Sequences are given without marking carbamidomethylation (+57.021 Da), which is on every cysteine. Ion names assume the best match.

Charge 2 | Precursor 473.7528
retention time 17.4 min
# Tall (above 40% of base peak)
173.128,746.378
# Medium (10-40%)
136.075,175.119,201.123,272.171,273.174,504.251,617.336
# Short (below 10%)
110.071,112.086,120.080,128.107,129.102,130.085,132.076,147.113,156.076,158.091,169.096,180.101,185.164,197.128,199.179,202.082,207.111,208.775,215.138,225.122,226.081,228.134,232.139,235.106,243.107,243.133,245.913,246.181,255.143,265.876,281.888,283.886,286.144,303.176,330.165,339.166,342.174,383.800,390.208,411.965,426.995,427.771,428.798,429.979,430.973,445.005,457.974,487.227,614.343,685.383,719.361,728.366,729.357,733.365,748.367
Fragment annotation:
175.119  y1 +R
232.139  y2 +G
303.176  y3 +A
390.208  y4 +S
504.251  y5 +N
617.336  y6 +L
746.378  y7 +E
201.123  b2 +SI
330.165  b3 +E
158.091  y1-17
487.227  y5-17
728.366  y7-18
729.357  y7-17
173.128  a2
202.082  int NS
215.138  int IE-28
225.122  int IE-18
228.134  int LN
243.133  int IE
112.086  imm(R-17)
Proposed peptide: SIELNSAGR
Estimated confidence: confident
Elemental formula: C38H67N13O15
Precursor mass error: +3.3 ppm
Backbone bonds with an ion: 7 of 8
Order not fixed by the main ion series: S1-I2

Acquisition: The protease used was trypsin. Spectra from Q Exactive, fragmentation method HCD.